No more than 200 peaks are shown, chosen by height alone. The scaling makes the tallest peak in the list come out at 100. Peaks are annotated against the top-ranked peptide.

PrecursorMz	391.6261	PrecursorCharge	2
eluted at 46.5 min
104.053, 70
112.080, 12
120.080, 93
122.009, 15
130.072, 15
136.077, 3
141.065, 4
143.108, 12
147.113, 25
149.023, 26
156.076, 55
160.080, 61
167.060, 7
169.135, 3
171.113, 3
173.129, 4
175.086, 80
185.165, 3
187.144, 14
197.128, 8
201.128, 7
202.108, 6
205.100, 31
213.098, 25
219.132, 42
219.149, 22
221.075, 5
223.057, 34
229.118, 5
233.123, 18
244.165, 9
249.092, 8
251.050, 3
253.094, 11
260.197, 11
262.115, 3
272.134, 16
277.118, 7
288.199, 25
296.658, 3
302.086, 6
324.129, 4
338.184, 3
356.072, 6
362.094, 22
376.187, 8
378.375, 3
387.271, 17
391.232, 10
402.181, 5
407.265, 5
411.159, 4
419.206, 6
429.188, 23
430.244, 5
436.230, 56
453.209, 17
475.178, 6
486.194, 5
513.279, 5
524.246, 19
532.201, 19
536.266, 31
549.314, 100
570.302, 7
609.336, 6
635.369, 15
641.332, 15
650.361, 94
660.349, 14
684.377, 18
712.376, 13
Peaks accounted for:
| m/z | ion |
|---|---|
| 156.076 | y1 +H |
| 213.098 | y2 +G |
| 362.094 | y3 +C(+45.99) |
| 475.178 | y4 +L |
| 532.201 | y5 +G |
| 251.050 | b2 +TC(+45.99) |
| 223.057 | a2 |
Proposed peptide: TC(+45.99)GLC(+45.99)GH (prob. 65%)

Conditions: This one is from Acipenser baerii. The proteins had been digested by trypsin. Tandem mass spectra were obtained on Orbitrap Exploris 480.